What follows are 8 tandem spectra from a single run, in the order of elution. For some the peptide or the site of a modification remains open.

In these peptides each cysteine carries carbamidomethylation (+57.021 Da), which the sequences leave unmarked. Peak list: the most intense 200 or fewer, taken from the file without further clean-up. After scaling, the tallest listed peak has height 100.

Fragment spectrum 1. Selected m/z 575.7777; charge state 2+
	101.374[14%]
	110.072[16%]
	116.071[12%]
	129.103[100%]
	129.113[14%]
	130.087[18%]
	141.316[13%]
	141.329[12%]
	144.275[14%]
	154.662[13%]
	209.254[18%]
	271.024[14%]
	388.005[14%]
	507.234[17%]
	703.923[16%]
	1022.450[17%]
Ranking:
  KSGSFHSSGEK, low, 60%
Neutral mass: 1149.541 Da
Peak assignments:
- y5, 507.23
- y10, 1022.45
- y1-H2O, 129.10
- y1-NH3, 130.09
- imm H, 110.07

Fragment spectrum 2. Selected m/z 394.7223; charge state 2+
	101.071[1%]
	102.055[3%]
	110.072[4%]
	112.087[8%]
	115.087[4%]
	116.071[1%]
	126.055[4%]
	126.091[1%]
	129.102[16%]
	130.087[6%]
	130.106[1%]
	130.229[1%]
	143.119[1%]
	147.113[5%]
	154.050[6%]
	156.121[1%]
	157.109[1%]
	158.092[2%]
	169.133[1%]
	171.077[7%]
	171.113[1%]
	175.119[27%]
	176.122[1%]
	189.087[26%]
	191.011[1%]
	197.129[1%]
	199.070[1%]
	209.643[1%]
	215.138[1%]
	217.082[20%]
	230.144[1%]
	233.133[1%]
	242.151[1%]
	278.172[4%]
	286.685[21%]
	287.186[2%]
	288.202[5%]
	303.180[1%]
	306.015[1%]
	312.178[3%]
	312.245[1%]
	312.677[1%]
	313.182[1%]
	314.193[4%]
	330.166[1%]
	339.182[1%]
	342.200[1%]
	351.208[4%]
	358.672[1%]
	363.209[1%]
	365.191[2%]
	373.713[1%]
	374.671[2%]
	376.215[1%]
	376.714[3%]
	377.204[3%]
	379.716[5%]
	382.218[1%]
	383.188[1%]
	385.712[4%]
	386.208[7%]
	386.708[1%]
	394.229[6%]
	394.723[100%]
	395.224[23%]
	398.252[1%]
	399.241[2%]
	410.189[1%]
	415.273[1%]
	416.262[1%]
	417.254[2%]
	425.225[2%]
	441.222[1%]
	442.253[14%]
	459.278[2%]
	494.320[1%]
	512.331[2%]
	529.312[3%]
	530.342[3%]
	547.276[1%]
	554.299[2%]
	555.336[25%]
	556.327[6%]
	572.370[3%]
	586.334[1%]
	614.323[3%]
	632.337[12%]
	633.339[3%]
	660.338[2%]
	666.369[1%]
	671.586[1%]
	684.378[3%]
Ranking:
  TDLAGRR, low, 40%
Neutral mass: 787.430 Da
Peak assignments:
- y1 +R, 175.12
- y4 +AGR, 459.28
- y4^2+, 230.14
- y5^2+ +L, 286.69
- b2 +TD, 217.08
- b3 +L, 330.17
- b6 +AGR, 614.32
- y1-H2O, 157.11
- y1-NH3, 158.09
- y2-NH3, 314.19
- y4-NH3, 442.25
- y5-NH3, 555.34
- y5-NH3^2+, 278.17
- b2-H2O, 199.07
- b4-H2O, 383.19
- a2, 189.09
- a6, 586.33
- parent-H2O^2+, 385.71
- parent-NH3^2+, 386.21
- parent^2+, 394.72
- int(LAG), 242.15
- int(LAGR), 398.25
- imm R-NH3, 112.09
- y1 M+1, 176.12
- y5^2+ M+1, 287.19
- parent-NH3^2+ M+1, 386.71
- parent^2+ M+1, 395.22

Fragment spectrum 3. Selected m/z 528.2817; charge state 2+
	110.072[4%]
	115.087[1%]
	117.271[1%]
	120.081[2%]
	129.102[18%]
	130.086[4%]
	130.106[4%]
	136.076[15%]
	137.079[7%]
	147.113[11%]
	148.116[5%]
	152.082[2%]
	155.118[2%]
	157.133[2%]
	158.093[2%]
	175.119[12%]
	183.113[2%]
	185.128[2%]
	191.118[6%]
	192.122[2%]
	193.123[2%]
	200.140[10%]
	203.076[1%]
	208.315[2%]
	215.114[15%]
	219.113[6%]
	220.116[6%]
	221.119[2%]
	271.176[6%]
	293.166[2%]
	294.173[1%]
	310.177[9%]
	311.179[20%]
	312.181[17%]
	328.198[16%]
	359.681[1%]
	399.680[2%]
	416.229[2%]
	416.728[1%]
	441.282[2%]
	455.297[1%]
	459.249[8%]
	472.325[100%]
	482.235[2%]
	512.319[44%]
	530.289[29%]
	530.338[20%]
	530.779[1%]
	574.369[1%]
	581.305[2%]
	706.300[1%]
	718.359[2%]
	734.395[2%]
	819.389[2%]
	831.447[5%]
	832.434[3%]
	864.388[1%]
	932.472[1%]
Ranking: unidentified
Neutral mass: 1054.549 Da

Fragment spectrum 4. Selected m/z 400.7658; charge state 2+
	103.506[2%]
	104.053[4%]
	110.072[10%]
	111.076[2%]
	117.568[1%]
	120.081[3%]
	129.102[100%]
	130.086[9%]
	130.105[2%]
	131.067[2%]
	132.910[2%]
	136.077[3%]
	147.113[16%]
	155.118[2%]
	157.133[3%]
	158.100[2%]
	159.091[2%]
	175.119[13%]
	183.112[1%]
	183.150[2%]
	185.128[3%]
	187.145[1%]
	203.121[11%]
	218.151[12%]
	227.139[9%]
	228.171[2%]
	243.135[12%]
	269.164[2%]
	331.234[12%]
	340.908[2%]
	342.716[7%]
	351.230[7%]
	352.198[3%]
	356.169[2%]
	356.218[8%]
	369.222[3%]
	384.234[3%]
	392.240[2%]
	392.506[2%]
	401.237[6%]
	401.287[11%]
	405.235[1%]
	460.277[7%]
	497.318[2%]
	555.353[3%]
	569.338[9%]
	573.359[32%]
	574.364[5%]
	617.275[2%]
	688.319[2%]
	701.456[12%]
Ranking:
  VKLELAK, fairly high, 90%
Monoisotopic mass: 799.5167 Da | Backbone bonds with an ion: 6 of 6 | Neutral mass: 799.517 Da
Peak assignments:
- y1 +K, 147.11
- y2 +A, 218.15
- y3 +L, 331.23
- y4 +E, 460.28
- y5 +L, 573.36
- y6 +K, 701.46
- y6^2+, 351.23
- b2 +VK, 228.17
- y1-H2O, 129.10
- y1-NH3, 130.09
- y5-H2O, 555.35
- y6-NH3^2+, 342.72
- b4-NH3^2+, 227.14
- int(LEL), 356.22
- y1-H2O M+1, 130.11
- y5 M+1, 574.36

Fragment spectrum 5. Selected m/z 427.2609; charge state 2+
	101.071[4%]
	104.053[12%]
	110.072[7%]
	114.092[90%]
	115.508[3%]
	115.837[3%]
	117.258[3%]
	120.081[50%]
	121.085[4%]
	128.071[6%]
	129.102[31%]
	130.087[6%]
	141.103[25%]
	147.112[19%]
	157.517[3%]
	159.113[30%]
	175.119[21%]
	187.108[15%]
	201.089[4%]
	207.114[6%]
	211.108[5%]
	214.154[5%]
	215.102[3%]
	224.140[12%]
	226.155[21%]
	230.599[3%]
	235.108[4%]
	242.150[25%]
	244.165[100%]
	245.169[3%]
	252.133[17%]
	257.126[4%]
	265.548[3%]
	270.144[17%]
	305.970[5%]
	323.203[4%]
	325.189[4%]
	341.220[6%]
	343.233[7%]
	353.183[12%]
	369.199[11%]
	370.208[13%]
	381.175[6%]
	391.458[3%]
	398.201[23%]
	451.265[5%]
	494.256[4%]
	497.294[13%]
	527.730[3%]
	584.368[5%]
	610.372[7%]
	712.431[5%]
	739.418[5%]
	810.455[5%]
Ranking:
  KVPSTPPK, very low, 25%
Neutral mass: 852.507 Da
Peak assignments:
- y1 +K, 147.11
- y2 +P, 244.17
- y3 +P, 341.22
- y1-H2O, 129.10
- y1-NH3, 130.09
- y2-H2O, 226.16
- y2 M+1, 245.17
Apparently also in the isolation window: FSVGGMTDVAEIKGHR (4+), giving y1 175.12, b2 235.11, y3 369.20, y4 497.29, y6 739.42, y7 810.46

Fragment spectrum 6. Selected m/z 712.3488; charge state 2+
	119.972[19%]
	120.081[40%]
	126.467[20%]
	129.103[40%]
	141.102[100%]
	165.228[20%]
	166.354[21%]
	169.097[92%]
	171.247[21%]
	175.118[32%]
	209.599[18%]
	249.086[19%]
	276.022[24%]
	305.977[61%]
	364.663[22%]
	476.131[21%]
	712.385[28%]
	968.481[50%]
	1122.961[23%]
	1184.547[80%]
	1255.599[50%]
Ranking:
  APASEEEFQFLR, medium, 80%
Neutral mass: 1422.683 Da
Peak assignments:
- y1 +R, 175.12
- y7, 968.48
- y9 +SE, 1184.55
- y10 +A, 1255.60
- b2 +AP, 169.10
- a2, 141.10
- imm F, 120.08

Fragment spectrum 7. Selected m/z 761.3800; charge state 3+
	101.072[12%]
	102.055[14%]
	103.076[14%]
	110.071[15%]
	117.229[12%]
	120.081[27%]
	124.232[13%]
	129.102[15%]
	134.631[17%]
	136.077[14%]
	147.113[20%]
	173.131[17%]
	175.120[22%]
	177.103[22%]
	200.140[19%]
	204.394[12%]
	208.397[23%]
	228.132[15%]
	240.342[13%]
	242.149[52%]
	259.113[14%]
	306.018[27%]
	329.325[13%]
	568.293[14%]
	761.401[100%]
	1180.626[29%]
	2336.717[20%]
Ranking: no peptide assigned
Neutral mass: 2281.118 Da

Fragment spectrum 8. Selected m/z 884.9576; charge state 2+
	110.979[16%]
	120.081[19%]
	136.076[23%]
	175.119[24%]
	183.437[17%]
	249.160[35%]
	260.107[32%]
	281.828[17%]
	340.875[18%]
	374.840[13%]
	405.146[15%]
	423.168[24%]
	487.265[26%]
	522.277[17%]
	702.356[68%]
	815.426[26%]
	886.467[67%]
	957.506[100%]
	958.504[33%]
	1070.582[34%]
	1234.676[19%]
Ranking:
  YIMQYIAAITNPSQR, fairly high, 90%
Monoisotopic mass: 1767.8978 Da | Backbone bonds with an ion: 6 of 14 | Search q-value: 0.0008 | Neutral mass: 1767.901 Da
Peak assignments:
- y1 +R, 175.12
- y4 +PSQ, 487.27
- y6 +TN, 702.36
- y7 +I, 815.43
- y9 +AA, 957.51
- y10 +I, 1070.58
- a2, 249.16
- int(MQ), 260.11
- int(MQY), 423.17
- imm Y, 136.08
- y9 M+1, 958.50

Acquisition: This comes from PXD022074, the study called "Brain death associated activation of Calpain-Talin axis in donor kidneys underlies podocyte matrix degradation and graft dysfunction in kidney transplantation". The sample derives from Homo sapiens. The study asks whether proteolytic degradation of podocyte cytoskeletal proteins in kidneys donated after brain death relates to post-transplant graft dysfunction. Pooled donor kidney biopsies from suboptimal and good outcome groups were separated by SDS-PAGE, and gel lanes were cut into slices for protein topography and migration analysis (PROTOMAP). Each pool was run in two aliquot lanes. The sample: run type: fraction series; material: kidney cortex biopsy, pooled; fraction: gel slice 07. Proteolysis: trypsin. Tandem mass spectra were obtained on Q Exactive HF.